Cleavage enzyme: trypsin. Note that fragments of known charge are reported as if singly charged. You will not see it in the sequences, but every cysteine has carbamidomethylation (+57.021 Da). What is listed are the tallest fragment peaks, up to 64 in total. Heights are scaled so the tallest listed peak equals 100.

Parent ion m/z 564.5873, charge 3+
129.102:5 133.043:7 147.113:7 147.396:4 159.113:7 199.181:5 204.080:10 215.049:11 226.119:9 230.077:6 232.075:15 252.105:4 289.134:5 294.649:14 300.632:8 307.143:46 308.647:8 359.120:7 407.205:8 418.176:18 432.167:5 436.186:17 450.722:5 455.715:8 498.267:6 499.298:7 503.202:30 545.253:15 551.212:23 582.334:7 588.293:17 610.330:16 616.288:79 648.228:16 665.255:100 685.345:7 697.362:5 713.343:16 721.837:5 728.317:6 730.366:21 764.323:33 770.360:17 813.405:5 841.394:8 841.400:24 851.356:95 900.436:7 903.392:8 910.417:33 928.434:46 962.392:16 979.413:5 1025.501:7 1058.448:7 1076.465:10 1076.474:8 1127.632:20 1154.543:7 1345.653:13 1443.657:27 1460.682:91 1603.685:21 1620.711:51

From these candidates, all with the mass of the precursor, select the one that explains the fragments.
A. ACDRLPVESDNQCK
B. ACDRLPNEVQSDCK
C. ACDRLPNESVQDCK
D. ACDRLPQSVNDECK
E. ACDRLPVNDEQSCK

Option: D; peptide: ACDRLPQSVNDECK. Compare the matched b and y ions: 13 for A, 13 for B, 13 for C, 20 for D and 13 for E.

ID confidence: 0.99
Peak labels: y1 at 147.113, y2 at 307.143, y3 at 436.186, y4 at 551.212, y5 at 665.255, y6 at 764.323, y7 at 851.356, y8 at 979.413, y9 at 1076.465, y11 at 1345.653, y12 at 1460.682, y13 at 1620.711, b2 at 232.075, b4 at 503.202, b4++ at 252.105, b5 at 616.288, b5++ at 308.647, b6 at 713.343, b7 at 841.400, b8 at 928.434, y1-H2O at 129.102, y2-H2O at 289.134, y3-H2O at 418.176, y5-NH3 at 648.228, y8-NH3 at 962.392, y9-H2O at 1058.448, y12-NH3 at 1443.657, y12-H2O++ at 721.837, y13-NH3 at 1603.685, b8-H2O at 910.417, b8-H2O++ at 455.715, a2 at 204.080, a5 at 588.293, a6 at 685.345, a7 at 813.405, a8 at 900.436, internal PQ at 226.119, internal ND at 230.077, internal NDE at 359.120, internal CDR at 432.167, internal CDRL at 545.253, imm C(cam) at 133.043